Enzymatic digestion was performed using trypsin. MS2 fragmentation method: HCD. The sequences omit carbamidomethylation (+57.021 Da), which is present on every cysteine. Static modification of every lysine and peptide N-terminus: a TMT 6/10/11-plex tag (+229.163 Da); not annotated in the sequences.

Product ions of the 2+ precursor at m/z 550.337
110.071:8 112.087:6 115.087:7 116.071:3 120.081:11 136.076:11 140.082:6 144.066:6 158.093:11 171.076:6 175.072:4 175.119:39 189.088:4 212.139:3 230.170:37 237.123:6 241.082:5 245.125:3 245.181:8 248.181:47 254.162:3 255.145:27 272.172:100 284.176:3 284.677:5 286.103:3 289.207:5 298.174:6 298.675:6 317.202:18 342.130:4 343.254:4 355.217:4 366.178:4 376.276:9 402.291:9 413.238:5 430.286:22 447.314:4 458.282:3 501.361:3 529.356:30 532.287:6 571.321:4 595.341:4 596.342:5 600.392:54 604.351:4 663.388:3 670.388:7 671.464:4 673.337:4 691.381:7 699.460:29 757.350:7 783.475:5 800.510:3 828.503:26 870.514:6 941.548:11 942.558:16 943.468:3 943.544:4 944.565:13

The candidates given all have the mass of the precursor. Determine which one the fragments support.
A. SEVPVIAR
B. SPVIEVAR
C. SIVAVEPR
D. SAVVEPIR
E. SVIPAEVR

Pick C, SIVAVEPR. Ion types: b and y; matched: 3 for A, 3 for B, 11 for C, 3 for D and 5 for E.

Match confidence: 99%
Ions assigned: 112.087 (imm. R-NH3); 158.093 (y1-NH3); 175.119 (y1); 230.170 (whole tag); 254.162 (y2-H2O); 255.145 (y2-NH3); 272.172 (y2); 289.207 (a1); 317.202 (b1); 402.291 (a2); 430.286 (b2); 501.361 (a3); 529.356 (b3); 571.321 (y5); 600.392 (b4); 670.388 (y6); 671.464 (a5); 699.460 (b5); 783.475 (y7); 800.510 (a6); 828.503 (b6)